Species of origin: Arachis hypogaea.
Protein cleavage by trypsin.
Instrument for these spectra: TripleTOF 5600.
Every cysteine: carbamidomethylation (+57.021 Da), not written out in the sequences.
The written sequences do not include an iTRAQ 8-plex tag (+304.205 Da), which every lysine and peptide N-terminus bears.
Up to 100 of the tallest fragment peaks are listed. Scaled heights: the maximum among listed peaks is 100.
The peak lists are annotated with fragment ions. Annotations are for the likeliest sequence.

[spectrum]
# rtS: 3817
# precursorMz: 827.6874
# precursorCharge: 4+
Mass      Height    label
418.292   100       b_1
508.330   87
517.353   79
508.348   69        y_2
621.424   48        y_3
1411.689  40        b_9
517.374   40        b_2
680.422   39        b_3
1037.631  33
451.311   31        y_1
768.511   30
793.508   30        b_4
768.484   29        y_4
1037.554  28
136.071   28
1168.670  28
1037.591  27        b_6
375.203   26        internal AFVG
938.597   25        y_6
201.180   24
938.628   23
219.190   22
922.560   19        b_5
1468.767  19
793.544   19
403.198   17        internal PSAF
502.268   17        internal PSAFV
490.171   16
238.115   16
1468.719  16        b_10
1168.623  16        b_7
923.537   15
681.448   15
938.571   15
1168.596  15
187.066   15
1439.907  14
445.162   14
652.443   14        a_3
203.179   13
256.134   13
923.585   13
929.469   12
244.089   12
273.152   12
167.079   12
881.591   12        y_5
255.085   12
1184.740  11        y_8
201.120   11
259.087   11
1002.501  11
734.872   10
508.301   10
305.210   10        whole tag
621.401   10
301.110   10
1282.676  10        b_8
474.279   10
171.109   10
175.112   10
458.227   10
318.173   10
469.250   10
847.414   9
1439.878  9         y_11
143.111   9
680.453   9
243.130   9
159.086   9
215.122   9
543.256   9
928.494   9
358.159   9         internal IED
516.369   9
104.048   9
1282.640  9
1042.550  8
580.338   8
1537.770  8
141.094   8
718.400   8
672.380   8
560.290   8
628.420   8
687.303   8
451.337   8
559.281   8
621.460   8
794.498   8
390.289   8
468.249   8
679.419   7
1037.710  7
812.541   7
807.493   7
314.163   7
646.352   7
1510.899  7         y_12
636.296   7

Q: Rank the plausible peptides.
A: IVYIEDMNEGLESAPSAFVGLFLGK, 0.99